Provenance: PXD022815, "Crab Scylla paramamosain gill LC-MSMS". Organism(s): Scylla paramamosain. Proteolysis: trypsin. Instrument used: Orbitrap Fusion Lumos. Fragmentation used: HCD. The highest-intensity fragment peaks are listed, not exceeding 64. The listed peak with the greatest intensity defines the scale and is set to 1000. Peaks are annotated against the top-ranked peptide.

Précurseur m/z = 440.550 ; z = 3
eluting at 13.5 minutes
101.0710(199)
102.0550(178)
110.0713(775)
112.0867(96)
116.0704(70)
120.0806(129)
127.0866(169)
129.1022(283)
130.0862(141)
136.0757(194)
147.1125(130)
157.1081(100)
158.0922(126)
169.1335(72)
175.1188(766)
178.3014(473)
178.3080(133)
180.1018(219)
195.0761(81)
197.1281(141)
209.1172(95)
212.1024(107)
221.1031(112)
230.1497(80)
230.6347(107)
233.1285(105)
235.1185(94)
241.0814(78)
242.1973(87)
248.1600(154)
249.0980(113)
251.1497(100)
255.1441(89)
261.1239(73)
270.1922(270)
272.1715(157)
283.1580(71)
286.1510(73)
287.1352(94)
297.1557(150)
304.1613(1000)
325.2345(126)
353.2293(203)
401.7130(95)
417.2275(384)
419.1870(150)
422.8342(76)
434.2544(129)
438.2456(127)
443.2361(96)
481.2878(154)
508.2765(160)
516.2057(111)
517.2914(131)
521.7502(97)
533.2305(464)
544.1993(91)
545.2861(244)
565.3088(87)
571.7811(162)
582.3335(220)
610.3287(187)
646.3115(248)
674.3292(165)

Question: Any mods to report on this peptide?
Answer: Yes, the peptide bears oxidation on M3.

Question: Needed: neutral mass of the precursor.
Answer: Applying (m/z − 1.00728) × 3 yields 1318.628 Da.

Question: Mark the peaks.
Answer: 175.12 y1, 304.16 y2, 419.19 y3, 533.23 y4, 646.31 y5, 270.19 b2, 417.23 b3, 209.12 b3^2, 545.29 b4, 674.33 b5, 157.11 y1-H2O, 158.09 y1-NH3, 286.15 y2-H2O, 287.14 y2-NH3, 516.21 y4-NH3, 127.09 b2-NH3^2, 353.23 b3-CH4SO, 481.29 b4-CH4SO, 610.33 b5-CH4SO, 242.20 a2, 517.29 a4, 101.07 immonium Q, 102.06 immonium E, 112.09 immonium R-NH3

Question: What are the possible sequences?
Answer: RLM[+15.9949]QELNDER [0.99]

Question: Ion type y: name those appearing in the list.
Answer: y1, y2, y3, y4 and y5.

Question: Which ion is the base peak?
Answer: At m/z 304.1613: y2, corresponding to the last 2 residues (ER), charge 1+.

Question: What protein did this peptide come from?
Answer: Tyrosinase copper-binding domain-containing protein (O3P69_015331, A0AAW0T4M2), residues 107 to 116; the same sequence is also encoded elsewhere (other genes: 2).